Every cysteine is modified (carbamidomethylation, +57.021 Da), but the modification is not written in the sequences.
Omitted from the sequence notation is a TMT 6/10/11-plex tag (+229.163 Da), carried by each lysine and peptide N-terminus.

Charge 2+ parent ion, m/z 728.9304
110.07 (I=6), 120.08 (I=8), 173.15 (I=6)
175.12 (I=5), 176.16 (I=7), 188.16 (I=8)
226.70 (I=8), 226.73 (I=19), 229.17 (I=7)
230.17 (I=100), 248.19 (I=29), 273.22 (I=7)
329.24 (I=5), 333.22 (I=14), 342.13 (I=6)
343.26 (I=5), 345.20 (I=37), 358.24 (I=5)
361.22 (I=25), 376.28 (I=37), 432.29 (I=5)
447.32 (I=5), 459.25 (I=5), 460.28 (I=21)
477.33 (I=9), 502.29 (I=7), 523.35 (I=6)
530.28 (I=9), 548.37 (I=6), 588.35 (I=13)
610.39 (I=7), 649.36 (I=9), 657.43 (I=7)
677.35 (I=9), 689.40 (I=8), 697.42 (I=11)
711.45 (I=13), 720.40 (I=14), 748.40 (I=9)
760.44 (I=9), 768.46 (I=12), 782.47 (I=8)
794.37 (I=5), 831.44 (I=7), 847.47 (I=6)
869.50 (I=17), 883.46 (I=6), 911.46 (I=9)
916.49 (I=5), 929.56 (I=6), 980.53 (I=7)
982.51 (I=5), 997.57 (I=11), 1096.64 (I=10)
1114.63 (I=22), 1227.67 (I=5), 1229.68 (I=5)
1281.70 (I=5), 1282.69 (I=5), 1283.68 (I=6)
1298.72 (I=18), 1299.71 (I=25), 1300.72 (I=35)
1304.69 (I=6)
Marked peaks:
- 376.28: y1
- 523.35: y2
- 610.39: y3
- 697.42: y4
- 768.46: y5
- 869.50: y6
- 997.57: y7
- 1096.64: y8
- 361.22: b1
- 460.28: b2
- 588.35: b3
- 689.40: b4
- 760.44: b5
- 847.47: b6
- 980.53: y7-NH3
- 916.49: b7-H2O
- 333.22: a1
- 432.29: a2
- 720.40: prec-NH3++
- 120.08: imm. F
- 230.17: cleaved tag
Top candidate: MVQTASSFK
Chance of being right: 0.99
Other possibilities: nothing close
Elemental formula: C59[13C]8H111N13[15N]2O18S; Matched intensity: 45%; Bond coverage: 8 of 8; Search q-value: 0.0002; Precursor neutral mass: 1455.846 Da; Order taken from the database: none

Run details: Source organism: Arabidopsis thaliana. Sample conditions: material: whole seedlings. The digesting enzyme was trypsin. How were the spectra acquired? On Q Exactive, using HCD.